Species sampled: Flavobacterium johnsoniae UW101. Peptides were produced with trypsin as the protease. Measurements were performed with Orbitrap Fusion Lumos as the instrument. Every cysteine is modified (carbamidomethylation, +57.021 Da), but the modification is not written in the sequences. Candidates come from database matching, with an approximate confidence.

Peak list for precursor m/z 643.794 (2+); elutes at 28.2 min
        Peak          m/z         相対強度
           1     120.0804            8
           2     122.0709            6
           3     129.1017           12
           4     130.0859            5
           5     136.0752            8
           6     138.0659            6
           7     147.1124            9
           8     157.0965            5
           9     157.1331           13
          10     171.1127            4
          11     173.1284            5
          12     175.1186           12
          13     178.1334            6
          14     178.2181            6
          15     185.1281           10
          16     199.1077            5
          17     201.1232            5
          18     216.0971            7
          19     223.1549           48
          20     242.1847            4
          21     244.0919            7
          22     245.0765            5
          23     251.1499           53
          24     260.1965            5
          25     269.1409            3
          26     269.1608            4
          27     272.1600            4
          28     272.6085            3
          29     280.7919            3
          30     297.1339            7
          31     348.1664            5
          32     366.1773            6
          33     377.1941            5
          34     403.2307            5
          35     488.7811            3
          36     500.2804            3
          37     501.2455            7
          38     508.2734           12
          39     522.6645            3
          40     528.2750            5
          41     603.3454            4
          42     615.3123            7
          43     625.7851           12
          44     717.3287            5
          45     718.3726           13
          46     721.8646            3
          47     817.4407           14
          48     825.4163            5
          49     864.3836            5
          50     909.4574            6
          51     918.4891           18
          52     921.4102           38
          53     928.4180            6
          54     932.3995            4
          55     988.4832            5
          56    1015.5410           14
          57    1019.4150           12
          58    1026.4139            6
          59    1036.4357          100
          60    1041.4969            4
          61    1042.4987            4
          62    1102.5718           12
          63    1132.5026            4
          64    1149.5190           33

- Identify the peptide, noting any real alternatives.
  HLN[Deamidated]GFSEYYR
Conf.: 99%
Could also be: none

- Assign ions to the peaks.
  120.0804: F immonium, 136.0752: Y immonium, 175.1186: y1, 223.1549: a2, 251.1499: b2, 348.1664: b3-H2O, 366.1773: b3, 501.2455: y3, 864.3836: y6, 921.4102: y7, 1019.4150: y8-NH3, 1036.4357: y8, 1132.5026: y9-NH3, 1149.5190: y9

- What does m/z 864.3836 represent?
  The m/z 864.3836 peak is y6, meaning the last 6 residues (FSEYYR), charge 1+.

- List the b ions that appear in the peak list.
  b2 and b3.

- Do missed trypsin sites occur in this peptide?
  No missed cleavages.